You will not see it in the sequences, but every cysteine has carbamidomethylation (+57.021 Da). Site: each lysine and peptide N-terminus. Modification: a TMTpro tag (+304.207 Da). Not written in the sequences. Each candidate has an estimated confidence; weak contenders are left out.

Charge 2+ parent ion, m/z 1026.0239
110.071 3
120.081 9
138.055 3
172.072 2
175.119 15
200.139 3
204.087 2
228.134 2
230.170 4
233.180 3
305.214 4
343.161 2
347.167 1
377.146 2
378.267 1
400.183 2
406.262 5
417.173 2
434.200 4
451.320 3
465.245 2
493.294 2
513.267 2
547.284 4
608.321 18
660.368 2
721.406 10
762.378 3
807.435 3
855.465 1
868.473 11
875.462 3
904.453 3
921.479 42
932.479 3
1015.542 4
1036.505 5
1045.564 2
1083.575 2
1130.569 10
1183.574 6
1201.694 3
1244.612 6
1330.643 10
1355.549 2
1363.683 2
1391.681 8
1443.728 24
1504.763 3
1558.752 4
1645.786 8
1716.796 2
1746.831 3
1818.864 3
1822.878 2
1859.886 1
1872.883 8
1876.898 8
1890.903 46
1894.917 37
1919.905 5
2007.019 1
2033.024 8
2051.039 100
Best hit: TSDIFFDNFIISGDR
Match probability: 0.99
Other candidates: none close
Mods: only the fixed ones; Chemical formula: C87[13C]7H140N20[15N]2O29; Backbone bonds with an ion: 13 of 14; Taxon: Rattus norvegicus; Observed mass: 2050.033 Da; Termini: one end was not made by the enzyme; Residues the ladder does not order: G13-D14
Ion assignments:
110.071 3 ?
120.081 9 imm(F)
138.055 3 ?
172.072 2 ?
175.119 15 y1
200.139 3 ?
204.087 2 ?
228.134 2 ?
230.170 4 ?
233.180 3 ?
305.214 4 intact tag
343.161 2 ?
347.167 1 y3
377.146 2 internal-FDN
378.267 1 a1
400.183 2 ?
406.262 5 b1
417.173 2 y4-NH3
434.200 4 y4
451.320 3 ?
465.245 2 ?
493.294 2 b2
513.267 2 ?
547.284 4 y5
608.321 18 b3
660.368 2 y6
721.406 10 b4
762.378 3 ?
807.435 3 y7
855.465 1 ?
868.473 11 b5
875.462 3 ?
904.453 3 y8-NH3
921.479 42 y8
932.479 3 ?
1015.542 4 b6
1036.505 5 y9
1045.564 2 ?
1083.575 2 ?
1130.569 10 b7
1183.574 6 y10
1201.694 3 ?
1244.612 6 b8
1330.643 10 y11
1355.549 2 ?
1363.683 2 a9
1391.681 8 b9
1443.728 24 y12
1504.763 3 b10
1558.752 4 y13
1645.786 8 y14
1716.796 2 ?
1746.831 3 ?
1818.864 3 ?
1822.878 2 ?
1859.886 1 ?
1872.883 8 ?
1876.898 8 ?
1890.903 46 ?
1894.917 37 ?
1919.905 5 ?
2007.019 1 ?
2033.024 8 ?
2051.039 100 p

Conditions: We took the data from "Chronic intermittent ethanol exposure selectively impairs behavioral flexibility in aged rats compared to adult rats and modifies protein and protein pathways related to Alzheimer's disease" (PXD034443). Species sampled: Rattus norvegicus. Proteins were proteolysed with trypsin. The instrument was Q Exactive HF.